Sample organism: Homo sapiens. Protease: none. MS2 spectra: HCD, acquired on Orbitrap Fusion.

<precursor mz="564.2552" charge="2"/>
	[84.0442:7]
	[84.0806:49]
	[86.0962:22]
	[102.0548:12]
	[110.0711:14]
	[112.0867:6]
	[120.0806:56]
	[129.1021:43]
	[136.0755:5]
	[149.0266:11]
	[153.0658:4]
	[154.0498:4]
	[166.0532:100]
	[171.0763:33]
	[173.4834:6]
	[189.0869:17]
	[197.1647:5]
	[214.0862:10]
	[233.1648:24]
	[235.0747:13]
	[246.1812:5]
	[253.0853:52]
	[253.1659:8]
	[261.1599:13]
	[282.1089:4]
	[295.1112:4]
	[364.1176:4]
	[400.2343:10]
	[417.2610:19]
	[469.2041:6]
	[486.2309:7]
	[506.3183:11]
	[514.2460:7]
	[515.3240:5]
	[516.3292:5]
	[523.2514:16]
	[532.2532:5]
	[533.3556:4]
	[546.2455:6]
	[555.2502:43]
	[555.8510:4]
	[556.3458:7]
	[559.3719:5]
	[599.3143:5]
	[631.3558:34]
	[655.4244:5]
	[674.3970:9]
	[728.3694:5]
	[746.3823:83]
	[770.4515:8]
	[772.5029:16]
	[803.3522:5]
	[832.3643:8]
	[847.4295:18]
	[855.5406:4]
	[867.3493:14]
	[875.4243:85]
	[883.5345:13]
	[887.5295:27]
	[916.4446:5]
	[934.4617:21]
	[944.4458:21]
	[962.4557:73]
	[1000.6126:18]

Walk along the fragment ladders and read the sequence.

The 2+ precursor ion, m/z 564.2552, has neutral mass 1126.496 Da.

y series, reading in from the C-terminus, initial value water plus a proton (19.018):
y1 166.0532: +147.0354 = M(+15.99)
y2 253.0853: +87.0321 = S
y? 867.3493: +614.2640 = a stretch of undetermined residues
Difference between MH+ and the last y ion: 260.15 = a gap that fits F + L/I (order open)

The b series goes from the N-terminus, and its starting value is a proton (1.007):
b2 261.1599: +260.1526 = a gap that fits F + L/I (order open)
b3 417.2610: +156.1011 = R
b4 516.3292: +99.0682 = V
b5 631.3558: +115.0266 = D
b6 746.3823: +115.0265 = D
b7 875.4243: +129.0420 = E
b8 962.4557: +87.0314 = S
MH+ - H2O - last b ion: 147.04 = M(+15.99)

These steps get as far as [260.1526]RVDDESM[Oxidation], leaving the gaps open.

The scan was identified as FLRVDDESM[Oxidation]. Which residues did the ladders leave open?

FL weighs 260.152, for the gap of 260.1526.
Calculated mass 1126.496 Da; observed 1126.496 Da.

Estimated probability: 0.99
Fragment matches:
166.05 y1 +M[Oxidation]
253.09 y2 +S
867.35 y7
261.16 b2 +FL
417.26 b3 +R
516.33 b4 +V
631.36 b5 +D
746.38 b6 +D
875.42 b7 +E
962.46 b8 +S
189.09 y2-CH4SO
235.07 y2-H2O
364.12 y3-H2O
803.35 y7-CH4SO
400.23 b3-NH3
728.37 b6-H2O
944.45 b8-H2O
233.16 a2
847.43 a7
934.46 a8
532.25 p-CH4SO 2+
555.25 p-H2O 2+
486.23 internal-RVDD
84.04 E-H2O immonium
86.10 L/I immonium
102.05 E immonium
112.09 R-NH3 immonium
120.08 F immonium
Probable co-eluting peptide: KLDGSRLIKV, 2+, precursor 564.86. Ions: y2 246.18, b7 770.45, y7 772.50, b8 883.53, y8 887.53, y9 1000.61